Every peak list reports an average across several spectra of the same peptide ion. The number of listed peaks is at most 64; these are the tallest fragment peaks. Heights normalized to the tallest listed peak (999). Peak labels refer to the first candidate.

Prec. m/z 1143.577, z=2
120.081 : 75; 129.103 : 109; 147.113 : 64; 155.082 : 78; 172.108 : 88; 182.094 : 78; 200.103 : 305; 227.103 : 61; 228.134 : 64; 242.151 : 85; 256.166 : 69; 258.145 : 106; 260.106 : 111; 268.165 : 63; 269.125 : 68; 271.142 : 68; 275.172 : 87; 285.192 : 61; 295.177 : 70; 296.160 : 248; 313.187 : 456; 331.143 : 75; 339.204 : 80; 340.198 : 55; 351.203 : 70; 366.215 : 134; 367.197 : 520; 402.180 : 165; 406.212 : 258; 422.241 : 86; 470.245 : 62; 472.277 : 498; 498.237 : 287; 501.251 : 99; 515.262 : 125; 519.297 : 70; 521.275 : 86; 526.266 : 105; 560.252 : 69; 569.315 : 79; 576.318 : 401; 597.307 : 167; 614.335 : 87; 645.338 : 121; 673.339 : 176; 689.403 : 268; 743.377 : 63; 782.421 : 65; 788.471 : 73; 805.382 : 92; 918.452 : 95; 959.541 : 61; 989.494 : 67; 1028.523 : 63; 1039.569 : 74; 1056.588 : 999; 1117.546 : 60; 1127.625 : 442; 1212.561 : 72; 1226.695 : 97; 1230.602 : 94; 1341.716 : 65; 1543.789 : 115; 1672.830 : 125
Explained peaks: 147.11 is y1 +K | 275.17 is y2 +Q | 406.21 is y3 +M | 519.30 is y4 +I | 576.32 is y5 +G | 689.40 is y6 +L | 788.47 is y7 +V | 959.54 is y9 +GN | 1056.59 is y10 +P | 1127.63 is y11 +A | 1226.70 is y12 +V | 1341.72 is y13 +D | 1543.79 is y15 +SD | 1672.83 is y16 +E | 200.10 is b2 +QA | 313.19 is b3 +I | 515.26 is b5 +AM | 614.34 is b6 +V | 743.38 is b7 +E | 129.10 is y1-H2O | 258.15 is y2-NH3 | 1039.57 is y10-NH3 | 182.09 is b2-H2O | 295.18 is b3-H2O | 296.16 is b3-NH3 | 366.22 is b4-H2O | 367.20 is b4-NH3 | 498.24 is b5-NH3 | 597.31 is b6-NH3 | 1212.56 is b12-H2O | 172.11 is a2 | 285.19 is a3 | 155.08 is internal-PG | 256.17 is internal-AIA | 260.11 is internal-MQ | 268.17 is internal-VAP | 269.13 is internal-PGN | 271.14 is internal-GNV
Best candidate: QAIAMVESDDVAPGNVLGIMQK [confident, 99%]
Formula: C97H164N26O33S2
Theoretical neutral mass: 2285.1396 Da
Share of listed intensity explained: 71%
From protein: Protein GrpE (grpE, P09372)
Location: 155-176

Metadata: Species of origin: Escherichia coli. Fragmentation by HCD.